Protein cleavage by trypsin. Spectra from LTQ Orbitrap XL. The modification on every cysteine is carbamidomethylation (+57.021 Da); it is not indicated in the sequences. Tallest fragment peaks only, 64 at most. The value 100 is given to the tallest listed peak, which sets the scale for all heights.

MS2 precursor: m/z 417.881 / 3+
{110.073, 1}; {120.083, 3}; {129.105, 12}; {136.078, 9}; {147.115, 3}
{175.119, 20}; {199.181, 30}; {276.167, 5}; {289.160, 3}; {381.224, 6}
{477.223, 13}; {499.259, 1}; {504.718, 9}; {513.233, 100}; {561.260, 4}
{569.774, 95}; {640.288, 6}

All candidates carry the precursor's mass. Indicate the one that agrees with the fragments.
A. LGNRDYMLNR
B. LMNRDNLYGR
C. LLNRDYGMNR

The answer is C. The counts of b and y ions that match are 3 for A, 2 for B and 6 for C.

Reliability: firm, 99%
Fragment ions:
y1: 175.119
y2: 289.160
y4: 477.223
y5: 640.288
y8^2: 513.233
y9^2: 569.774
y8-NH3^2: 504.718
y9-NH3^2: 561.260
a2: 199.181
internal LNRD: 499.259
imm. Y: 136.078